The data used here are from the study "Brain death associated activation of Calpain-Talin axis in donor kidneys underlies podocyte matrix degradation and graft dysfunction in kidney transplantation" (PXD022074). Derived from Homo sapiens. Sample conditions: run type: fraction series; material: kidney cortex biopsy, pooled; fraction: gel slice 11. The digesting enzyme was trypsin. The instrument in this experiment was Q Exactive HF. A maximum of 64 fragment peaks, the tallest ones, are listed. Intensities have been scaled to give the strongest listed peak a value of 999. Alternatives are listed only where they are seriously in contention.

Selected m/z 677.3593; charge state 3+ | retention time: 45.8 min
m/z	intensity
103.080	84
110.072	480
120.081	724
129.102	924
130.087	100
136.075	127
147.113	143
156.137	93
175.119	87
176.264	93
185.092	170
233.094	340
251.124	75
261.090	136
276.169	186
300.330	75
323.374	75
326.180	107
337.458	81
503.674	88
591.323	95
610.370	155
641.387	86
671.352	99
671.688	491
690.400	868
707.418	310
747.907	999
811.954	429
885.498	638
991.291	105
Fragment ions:
y1 +R 175.119
y6 610.370
y7 +P 707.418
y12 2+ 690.400
y13 2+ +D 747.907
y14 2+ +K 811.954
y15 2+ +F 885.498
b2 +EM 261.090
y3-NH3 326.180
a2 233.094
precursor-H2O 3+ 671.352
precursor-NH3 3+ 671.688
int. FK 276.169
F immonium 120.081
Best candidate: EMFKDFQLRQPPAVPAR
Assignment confidence: 0.90
Molecular formula: C92H144N26O24S
Precursor mass error: -0.3 ppm
Intensity explained: 66%
Cleavages seen: 7 of 16
Source protein: Disabled homolog 2 (DAB2, P98082)
Protein positions: 653-669
Species: Homo sapiens
Residues the ladder does not order: E1-M2, F6-Q10, P12-A16